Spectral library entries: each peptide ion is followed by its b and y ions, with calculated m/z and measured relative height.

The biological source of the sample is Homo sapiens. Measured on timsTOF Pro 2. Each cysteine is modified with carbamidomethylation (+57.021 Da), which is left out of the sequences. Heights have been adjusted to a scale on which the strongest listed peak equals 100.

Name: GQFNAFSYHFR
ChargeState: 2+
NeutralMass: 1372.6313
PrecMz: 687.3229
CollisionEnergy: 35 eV
MZ: [622.310,856.410,1188.558,518.236,447.199,459.246,333.156,927.447,322.187,709.342,1041.490,1199.527]
i: [100.0,67.0,61.4,45.5,43.2,43.2,38.6,38.6,29.5,23.9,23.9,11.4]
ann: ["y4","y6","y9","b5","b4","y3","b3","y7","y2","y5","y8","b10"]

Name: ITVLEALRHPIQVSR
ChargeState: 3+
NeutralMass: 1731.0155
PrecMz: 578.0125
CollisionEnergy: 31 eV
MZ: [709.915,653.373,588.852,759.449,350.211,602.362,517.311,809.973,699.415,418.741,489.278,1033.615,314.207,740.455,361.219,836.474,1130.668,553.333,496.791,992.575]
i: [100.0,77.7,76.4,71.3,64.4,59.9,59.2,57.3,42.7,40.8,31.8,31.2,28.0,28.0,23.6,22.9,8.3,7.0,6.4,6.4]
ann: ["y12++","y11++","y10++","y13++","y6++","y5","b9++","y14++","y6","y7++","y4","b9","b3","b7","y3","y7","b10","y9++","y8++","y8"]

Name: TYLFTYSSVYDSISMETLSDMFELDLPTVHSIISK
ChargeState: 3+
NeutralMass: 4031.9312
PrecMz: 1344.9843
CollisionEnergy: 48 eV
MZ: [1622.786,1073.559,661.888,876.414,1247.116,525.271,1138.080,684.404,378.202,1535.754,1209.684,1486.219,626.318,1062.514,1094.657]
i: [100.0,98.3,86.4,79.6,76.3,74.6,57.6,55.9,42.4,40.7,39.0,39.0,37.3,16.9,16.9]
ann: ["y29++","y19++","y12++","b7","y22++","b4","y20++","y6","b3","y27++","y11","y26++","b5","b9","y10"]

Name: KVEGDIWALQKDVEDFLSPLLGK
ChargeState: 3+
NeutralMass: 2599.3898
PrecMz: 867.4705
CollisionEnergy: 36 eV
MZ: [357.213,886.993,1086.055,692.367,741.901,614.387,851.475,994.012,1037.528,1118.609,437.773,1199.139,317.218,989.567,1187.120,506.777,727.471,863.936,450.235,874.540,730.903,527.355,1460.800,1227.649,1332.705,1217.678,980.033,899.462,937.470,1122.599,529.262,1012.546,1236.655,570.806,634.854,642.346,806.422,1140.605]
i: [100.0,100.0,89.7,82.0,76.9,74.4,70.5,64.1,64.1,62.8,59.0,59.0,55.1,53.9,50.0,48.7,44.9,42.3,41.0,39.7,35.9,34.6,34.6,33.3,33.3,32.1,30.8,29.5,25.6,25.6,15.4,15.4,14.1,12.8,12.8,12.8,12.8,12.8]
ann: ["b3","y16++","b19++","b12++","b13++","y6","y15++","b17++","b18++","y10","y8++","b21++","y3","y9","y21++","b9++","y7","b15++","b8++","y8","y13++","y5","y13","b22++","y12","y11","y17++","b8","b16++","y20++","b5","b9","y22++","b10++","b11++","b6","b14++","b10"]